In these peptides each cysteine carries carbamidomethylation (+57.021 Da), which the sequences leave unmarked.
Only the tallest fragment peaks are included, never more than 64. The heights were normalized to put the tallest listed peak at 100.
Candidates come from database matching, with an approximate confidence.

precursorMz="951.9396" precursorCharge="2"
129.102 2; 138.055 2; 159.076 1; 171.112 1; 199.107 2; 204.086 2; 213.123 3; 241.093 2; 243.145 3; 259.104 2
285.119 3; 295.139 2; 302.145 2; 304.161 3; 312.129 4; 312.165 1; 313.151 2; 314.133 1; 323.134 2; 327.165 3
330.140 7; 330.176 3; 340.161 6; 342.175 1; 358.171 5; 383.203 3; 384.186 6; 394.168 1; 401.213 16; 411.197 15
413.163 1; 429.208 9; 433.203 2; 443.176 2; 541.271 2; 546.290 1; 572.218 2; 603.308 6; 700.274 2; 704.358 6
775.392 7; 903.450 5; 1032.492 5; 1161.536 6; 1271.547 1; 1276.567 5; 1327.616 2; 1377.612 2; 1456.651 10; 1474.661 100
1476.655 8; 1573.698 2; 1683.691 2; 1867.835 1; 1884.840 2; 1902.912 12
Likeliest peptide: ASGGGVPTDEEQATGLERE (0.99)
Theoretical neutral mass: 1901.8603 Da; Precursor mass error: +2.3 ppm; Matched intensity: 74%; Cleavages seen: 14 of 18; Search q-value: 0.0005; Order not fixed by the main ion series: A1-S2, R18-E19
Ions assigned: 159.08: b2; 171.11: internal-GL; 199.11: internal-PT; 259.10: internal-SGGG; 302.15: a5; 304.16: y2; 312.13: b5-H2O; 314.13: internal-PTD; 330.14: b5; 358.17: internal-QATG; 401.21: a6; 411.20: b6-H2O; 429.21: b6; 433.20: y3; 443.18: internal-PTDE; 546.29: y4; 572.22: internal-PTDEE; 603.31: y5; 700.27: internal-PTDEEQ; 704.36: y6; 775.39: y7; 903.45: y8; 1032.49: y9; 1161.54: y10; 1276.57: y11; 1377.61: y12; 1456.65: y13-H2O; 1474.66: y13

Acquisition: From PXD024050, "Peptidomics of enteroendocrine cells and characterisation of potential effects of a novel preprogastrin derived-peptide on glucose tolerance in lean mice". The sample material stems from Mus musculus. Peptidomics of mouse enteroendocrine cells (FACS-purified NeuroD1/YFP-positive cells), gastrointestinal tissue and primary intestinal culture supernatants to identify novel gut-derived peptides. Designs include regional comparison along the gut, basal versus forskolin/IBMX/glucose-stimulated secretion, and lean versus high fat diet-fed mice. Selected candidate peptides were then tested in vivo for effects on glucose tolerance. FACS-sorted cells or tissue homogenised in 6 M guanidine HCl, 80% acetonitrile precipitation, HLB µElution SPE, reduction and alkylation; nano-flow LC-MS/MS on Q Exactive Plus, data-dependent acquisition, PEAKS identification. Enzyme: none (no digestion step).